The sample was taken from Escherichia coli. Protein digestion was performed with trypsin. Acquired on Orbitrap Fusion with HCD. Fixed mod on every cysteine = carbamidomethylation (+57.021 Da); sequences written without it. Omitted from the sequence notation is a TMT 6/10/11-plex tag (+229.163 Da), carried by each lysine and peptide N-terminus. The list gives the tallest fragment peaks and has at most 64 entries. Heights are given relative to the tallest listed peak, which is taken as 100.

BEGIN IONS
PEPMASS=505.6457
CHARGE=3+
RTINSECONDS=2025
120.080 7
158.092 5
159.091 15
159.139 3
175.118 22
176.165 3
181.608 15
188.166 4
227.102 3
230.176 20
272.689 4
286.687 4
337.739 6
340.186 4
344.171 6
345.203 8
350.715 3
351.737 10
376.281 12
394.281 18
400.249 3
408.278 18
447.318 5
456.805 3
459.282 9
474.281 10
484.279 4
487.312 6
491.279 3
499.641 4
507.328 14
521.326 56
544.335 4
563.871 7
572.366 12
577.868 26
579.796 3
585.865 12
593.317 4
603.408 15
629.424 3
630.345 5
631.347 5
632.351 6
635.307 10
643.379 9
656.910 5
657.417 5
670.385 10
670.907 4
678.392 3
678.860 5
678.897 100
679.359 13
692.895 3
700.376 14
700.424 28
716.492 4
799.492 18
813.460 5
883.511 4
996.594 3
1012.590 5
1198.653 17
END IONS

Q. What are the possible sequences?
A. DKLPELWR
Probability correct: 99%

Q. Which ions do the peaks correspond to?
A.
175.118 → y1 +R
474.281 → y3 +LW
700.376 → y5 +PE
813.460 → y6 +L
585.865 → y7++ +K
345.203 → b1 +D
351.737 → b2++ +K
408.278 → b3++ +L
456.805 → b4++ +P
521.326 → b5++ +E
577.868 → b6++ +L
670.907 → b7++ +W
158.092 → y1-NH3
344.171 → y2-NH3
499.641 → precursor-H2O+++
159.091 → immonium W
Probable second peptide in the scan: QTIQVIVGAK/3 at m/z 505.66, with y1 376.281, y2 447.318, b2 459.282, b3 572.366, y4 603.408, b4 700.424, y5 716.492, b5 799.492